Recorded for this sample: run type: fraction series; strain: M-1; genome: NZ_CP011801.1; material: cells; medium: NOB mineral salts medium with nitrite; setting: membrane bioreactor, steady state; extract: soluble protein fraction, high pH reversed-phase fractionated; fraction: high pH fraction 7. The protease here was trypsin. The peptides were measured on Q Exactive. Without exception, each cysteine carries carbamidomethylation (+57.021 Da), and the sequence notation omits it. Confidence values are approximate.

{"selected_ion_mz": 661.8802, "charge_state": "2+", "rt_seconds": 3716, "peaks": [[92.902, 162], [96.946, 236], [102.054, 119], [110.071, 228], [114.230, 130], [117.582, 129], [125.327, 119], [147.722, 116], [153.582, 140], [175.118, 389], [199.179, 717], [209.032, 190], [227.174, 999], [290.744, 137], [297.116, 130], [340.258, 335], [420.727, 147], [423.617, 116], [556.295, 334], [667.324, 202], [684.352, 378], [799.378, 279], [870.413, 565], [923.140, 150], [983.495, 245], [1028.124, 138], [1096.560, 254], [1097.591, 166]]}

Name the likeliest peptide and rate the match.
1. LLLLADQPFHR | 99%

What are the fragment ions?
175.12,y1
556.30,y4
684.35,y5
799.38,y6
870.41,y7
983.50,y8
227.17,b2
340.26,b3
667.32,y5-NH3
199.18,a2
110.07,immonium H